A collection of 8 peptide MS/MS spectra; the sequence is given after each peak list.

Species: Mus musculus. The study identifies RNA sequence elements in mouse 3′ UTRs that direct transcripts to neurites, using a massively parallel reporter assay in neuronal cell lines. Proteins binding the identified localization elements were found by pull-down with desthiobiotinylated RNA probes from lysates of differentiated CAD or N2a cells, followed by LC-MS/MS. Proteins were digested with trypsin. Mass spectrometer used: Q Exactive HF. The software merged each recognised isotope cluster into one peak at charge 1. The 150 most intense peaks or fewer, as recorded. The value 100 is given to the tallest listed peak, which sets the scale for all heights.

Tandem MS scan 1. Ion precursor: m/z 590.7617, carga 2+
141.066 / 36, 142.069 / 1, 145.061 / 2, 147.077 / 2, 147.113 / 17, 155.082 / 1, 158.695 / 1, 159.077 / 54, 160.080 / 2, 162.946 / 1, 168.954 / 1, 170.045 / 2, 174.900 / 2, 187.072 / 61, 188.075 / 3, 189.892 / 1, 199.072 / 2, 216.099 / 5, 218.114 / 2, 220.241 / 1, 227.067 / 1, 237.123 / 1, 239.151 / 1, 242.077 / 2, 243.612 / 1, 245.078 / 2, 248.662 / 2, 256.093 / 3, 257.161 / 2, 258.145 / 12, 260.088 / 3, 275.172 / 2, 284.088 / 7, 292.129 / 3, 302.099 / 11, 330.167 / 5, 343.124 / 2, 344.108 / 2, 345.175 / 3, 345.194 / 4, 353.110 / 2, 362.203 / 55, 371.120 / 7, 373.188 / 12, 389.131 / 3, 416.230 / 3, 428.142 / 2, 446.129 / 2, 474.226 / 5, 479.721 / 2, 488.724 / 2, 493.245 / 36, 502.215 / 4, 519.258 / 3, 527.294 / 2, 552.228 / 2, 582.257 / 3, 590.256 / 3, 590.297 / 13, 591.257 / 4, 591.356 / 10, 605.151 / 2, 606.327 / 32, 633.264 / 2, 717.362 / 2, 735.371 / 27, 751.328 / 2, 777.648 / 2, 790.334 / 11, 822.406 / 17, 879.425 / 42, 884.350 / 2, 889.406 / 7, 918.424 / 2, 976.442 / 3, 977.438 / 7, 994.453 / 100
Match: GEDGSELMSQK (prob. 99%)
Modified residues: none; Cleavages seen: 9 of 10; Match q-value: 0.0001
Explained peaks:
int GS 145.061
y1 147.113
a2 159.077
a2 13C 160.080
b2 187.072
b2 13C 188.075
int SQ 216.099
int ED-H2O 227.067
int DGS-H2O 242.077
int ED 245.078
y2-H2O 257.161
y2-NH3 258.145
int DGS 260.088
y2 275.172
b3-H2O 284.088
b3 302.099
int SEL 330.167
y3-NH3 345.175
y3 362.203
int EDGS 389.131
b5-H2O 428.142
y9-H2O++ 488.724
y4 493.245
y5 606.327
y6-H2O 717.362
y6 735.371
y7 822.406
y8 879.425
y9-H2O 976.442
y9 994.453

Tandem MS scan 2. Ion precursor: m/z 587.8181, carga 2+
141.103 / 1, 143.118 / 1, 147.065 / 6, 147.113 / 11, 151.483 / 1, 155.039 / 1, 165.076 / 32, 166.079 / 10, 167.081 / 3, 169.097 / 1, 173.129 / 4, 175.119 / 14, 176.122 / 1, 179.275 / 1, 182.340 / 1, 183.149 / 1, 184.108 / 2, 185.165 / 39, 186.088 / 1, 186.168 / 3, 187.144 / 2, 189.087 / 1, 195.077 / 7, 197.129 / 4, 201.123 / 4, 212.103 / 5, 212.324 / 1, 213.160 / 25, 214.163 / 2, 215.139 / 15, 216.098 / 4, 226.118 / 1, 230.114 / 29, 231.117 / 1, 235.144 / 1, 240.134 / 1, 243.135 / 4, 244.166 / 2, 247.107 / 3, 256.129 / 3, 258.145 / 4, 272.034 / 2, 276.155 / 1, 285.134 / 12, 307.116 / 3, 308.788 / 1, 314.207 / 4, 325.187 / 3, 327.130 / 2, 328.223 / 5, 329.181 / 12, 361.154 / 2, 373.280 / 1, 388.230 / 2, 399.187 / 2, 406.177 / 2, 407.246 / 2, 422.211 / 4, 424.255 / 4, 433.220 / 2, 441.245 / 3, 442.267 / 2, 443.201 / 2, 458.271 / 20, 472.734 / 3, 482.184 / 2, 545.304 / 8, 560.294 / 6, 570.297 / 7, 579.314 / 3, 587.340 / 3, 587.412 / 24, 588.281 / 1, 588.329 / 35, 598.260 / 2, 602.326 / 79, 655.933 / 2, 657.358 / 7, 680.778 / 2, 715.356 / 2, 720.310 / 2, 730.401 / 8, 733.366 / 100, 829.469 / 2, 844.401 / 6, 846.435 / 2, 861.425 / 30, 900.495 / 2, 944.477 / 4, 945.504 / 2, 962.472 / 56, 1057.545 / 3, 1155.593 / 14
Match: VLTQMGSPSVR (prob. 99%)
Modified residues: none; Cleavages seen: 7 of 10; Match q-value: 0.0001
Explained peaks:
y1 175.119
y1 13C 176.122
a2 185.165
a2 13C 186.168
int LT-CO 187.144
int LT-H2O 197.129
int TQ-H2O 212.103
b2 213.160
b2 13C 214.163
int LT 215.139
int TQ 230.114
int TQ 13C 231.117
b3 314.207
int TQM 361.154
y8-H2O++ 422.211
b4-H2O 424.255
y4-NH3 441.245
b4 442.267
y4 458.271
y9-H2O++ 472.734
y5 545.304
y6 602.326
y7-H2O 715.356
y7 733.366
y8-NH3 844.401
y8 861.425
y9 962.472
y10-H2O 1057.545

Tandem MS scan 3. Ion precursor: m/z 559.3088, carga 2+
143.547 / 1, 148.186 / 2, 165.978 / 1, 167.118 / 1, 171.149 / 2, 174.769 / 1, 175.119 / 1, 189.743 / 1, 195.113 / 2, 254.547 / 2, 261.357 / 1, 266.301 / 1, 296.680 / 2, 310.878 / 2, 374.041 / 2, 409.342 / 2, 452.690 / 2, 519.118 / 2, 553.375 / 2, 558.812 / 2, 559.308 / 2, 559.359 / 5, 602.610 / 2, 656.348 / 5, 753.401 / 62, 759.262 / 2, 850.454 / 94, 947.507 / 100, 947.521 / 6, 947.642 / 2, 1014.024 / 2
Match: VAPPPGGAPGAAR (prob. 90%)
Modified residues: none; Cleavages seen: 5 of 12; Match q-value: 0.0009
Explained peaks:
int PP-CO 167.118
y1 175.119
int PP 195.113
prec++ 559.308
y8 656.348
y9 753.401
y10 850.454
y11 947.507

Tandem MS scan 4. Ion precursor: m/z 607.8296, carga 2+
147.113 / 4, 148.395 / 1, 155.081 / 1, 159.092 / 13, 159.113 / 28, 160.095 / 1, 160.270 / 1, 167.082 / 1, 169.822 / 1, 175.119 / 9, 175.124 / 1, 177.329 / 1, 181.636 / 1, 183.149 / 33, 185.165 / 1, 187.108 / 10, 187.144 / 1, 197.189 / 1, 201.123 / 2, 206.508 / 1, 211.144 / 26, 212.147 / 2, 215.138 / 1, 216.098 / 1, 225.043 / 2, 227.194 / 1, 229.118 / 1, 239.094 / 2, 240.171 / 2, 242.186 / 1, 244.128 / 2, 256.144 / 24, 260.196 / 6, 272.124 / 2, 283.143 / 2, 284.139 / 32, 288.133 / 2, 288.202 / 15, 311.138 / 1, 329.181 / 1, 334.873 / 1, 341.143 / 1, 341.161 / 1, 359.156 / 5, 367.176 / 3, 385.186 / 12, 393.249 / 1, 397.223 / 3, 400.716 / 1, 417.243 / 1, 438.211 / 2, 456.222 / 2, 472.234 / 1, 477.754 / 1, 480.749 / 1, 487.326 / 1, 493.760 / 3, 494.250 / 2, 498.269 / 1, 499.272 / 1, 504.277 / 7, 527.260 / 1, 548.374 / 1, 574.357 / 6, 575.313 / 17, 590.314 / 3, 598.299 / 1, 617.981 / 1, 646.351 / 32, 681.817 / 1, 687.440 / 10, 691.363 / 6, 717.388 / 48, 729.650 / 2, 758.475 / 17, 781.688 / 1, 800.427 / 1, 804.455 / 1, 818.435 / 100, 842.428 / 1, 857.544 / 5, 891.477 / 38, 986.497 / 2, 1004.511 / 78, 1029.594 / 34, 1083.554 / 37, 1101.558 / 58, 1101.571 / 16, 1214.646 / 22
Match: IPWTAAASELR (prob. 99%)
Modified residues: none; Cleavages seen: 10 of 10; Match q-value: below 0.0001
Explained peaks:
imm W 159.092
imm W 13C 160.095
y1 175.119
a2 183.149
b2 211.144
b2 13C 212.147
int TAA 244.128
int PW-CO 256.144
int PW 284.139
int WT 288.133
y2 288.202
int AASE 359.156
int PWT-H2O 367.176
int PWT 385.186
b3 397.223
y8-H2O++ 400.716
y3 417.243
int PWTA 456.222
y9-H2O++ 493.760
y9-NH3++ 494.250
b4 498.269
y4 504.277
int PWTAA 527.260
y5 575.313
int PWTAAA 598.299
y6 646.351
y7 717.388
y8-H2O 800.427
y8 818.435
y9-H2O 986.497
y9 1004.511
y10-H2O 1083.554
y10 1101.571
prec 1214.646

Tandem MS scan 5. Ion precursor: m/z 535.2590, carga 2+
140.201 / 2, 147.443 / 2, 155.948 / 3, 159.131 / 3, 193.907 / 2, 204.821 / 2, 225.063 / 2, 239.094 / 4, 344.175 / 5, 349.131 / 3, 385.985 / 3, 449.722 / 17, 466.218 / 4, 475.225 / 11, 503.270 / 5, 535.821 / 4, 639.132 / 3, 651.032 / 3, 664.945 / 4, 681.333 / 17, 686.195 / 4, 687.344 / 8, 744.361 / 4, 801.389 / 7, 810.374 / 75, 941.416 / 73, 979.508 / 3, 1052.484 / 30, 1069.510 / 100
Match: KMETNYQR (prob. 90%)
Modified residues: none; Cleavages seen: 3 of 7; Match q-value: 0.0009
Explained peaks:
y5 681.333
y6 810.374
y7 941.416
prec 1069.510

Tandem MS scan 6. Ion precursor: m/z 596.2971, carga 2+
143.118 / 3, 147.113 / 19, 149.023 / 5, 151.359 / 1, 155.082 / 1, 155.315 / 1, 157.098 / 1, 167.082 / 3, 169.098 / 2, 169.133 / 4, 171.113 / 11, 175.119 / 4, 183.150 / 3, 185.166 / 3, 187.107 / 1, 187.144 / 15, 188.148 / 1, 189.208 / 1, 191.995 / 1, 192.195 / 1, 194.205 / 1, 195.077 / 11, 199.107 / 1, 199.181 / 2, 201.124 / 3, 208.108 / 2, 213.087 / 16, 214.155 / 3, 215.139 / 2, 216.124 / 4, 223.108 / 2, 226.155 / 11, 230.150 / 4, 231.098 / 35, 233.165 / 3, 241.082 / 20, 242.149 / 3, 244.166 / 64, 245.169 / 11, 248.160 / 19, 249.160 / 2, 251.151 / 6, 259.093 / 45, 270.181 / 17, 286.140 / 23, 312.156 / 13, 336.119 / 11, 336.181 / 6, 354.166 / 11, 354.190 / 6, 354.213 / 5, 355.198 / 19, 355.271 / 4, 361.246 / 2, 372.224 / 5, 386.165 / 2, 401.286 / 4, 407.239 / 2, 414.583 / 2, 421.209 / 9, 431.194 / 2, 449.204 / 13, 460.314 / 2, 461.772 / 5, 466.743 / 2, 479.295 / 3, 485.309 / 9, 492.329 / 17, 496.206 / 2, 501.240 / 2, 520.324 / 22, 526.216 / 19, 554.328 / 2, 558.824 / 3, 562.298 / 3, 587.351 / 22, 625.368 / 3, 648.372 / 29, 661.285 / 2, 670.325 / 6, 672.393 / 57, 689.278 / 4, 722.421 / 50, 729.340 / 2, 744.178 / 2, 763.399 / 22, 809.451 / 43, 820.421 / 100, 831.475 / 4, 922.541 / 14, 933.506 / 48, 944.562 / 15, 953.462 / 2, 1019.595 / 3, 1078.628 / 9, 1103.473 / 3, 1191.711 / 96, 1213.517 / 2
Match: EELGDYLQPK (prob. 99%)
Modified residues: none; Cleavages seen: 8 of 9; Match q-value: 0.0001
Explained peaks:
int LG-CO 143.118
y1 147.113
int LG 171.113
int LQ-CO 214.155
y2-H2O 226.155
a2 231.098
b2-H2O 241.082
int LQ 242.149
y2 244.166
y2 13C 245.169
b2 259.093
int LGD 286.140
int GDY 336.119
b3-H2O 354.166
y3-H2O 354.213
y3-NH3 355.198
y3 372.224
int LGDY 449.204
y4 485.309
b5-H2O 526.216
y5 648.372
b6-H2O 689.278
y6 763.399
y7 820.421
y8 933.506

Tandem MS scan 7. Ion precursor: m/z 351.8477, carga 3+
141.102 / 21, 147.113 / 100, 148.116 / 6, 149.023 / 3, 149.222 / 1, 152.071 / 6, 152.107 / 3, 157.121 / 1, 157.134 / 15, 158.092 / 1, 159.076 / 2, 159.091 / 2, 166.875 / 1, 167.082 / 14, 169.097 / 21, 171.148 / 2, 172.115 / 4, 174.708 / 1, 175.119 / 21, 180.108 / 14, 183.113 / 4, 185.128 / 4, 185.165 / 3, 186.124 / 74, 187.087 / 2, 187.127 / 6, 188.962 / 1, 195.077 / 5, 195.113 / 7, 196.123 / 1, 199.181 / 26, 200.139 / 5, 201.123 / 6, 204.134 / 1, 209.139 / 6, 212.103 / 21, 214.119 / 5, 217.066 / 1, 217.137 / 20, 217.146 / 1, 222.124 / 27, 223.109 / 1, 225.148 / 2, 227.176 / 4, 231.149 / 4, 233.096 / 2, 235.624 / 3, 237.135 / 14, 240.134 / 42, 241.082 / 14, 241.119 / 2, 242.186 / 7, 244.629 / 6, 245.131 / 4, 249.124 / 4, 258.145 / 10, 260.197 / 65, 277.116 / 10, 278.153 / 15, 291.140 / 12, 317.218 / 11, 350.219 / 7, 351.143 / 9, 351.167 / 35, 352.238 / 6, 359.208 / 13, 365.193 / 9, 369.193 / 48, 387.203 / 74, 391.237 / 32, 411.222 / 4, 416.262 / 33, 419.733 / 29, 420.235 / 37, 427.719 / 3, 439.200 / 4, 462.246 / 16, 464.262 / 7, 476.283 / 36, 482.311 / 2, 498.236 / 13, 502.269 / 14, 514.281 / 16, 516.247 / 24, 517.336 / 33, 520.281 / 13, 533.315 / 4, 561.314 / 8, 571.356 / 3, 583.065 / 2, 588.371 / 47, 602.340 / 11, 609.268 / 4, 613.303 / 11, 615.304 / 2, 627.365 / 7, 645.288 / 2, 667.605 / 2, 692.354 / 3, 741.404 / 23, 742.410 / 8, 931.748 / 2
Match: EKFEEMIK (prob. 99%)
Modified residues: none; Cleavages seen: 5 of 7; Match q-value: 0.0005
Explained peaks:
y1 147.113
y1 13C 148.116
y3++ 196.123
b2-H2O 240.134
b2-NH3 241.119
y2-H2O 242.186
b2 258.145
y2 260.197
b3-H2O 387.203
y3 391.237
y4-H2O 502.269
b4-H2O 516.247
y4 520.281
b5-H2O 645.288

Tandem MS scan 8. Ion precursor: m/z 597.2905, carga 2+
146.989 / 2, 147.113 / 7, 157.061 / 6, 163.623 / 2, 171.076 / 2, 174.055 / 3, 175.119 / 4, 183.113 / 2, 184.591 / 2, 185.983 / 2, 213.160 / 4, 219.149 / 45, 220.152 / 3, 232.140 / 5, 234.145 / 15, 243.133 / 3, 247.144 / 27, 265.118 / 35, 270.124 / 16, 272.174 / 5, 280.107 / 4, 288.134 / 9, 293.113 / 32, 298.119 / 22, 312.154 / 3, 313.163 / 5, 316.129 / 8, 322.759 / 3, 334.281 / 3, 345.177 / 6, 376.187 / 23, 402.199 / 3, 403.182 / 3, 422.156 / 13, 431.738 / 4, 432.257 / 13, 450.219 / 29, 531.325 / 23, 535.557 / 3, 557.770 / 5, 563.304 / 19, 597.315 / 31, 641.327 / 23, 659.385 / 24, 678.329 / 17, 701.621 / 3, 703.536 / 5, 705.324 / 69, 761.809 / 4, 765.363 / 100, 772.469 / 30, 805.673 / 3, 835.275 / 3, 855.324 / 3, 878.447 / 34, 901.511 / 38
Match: EWISDISESK (prob. 99%)
Modified residues: none; Cleavages seen: 7 of 9; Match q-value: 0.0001
Explained peaks:
y1 147.113
y2 234.145
a2 288.134
b2-H2O 298.119
b2 316.129
y3-H2O 345.177
int SDIS 403.182
y4 450.219
y5 563.304
y6 678.329
y7 765.363
y8 878.447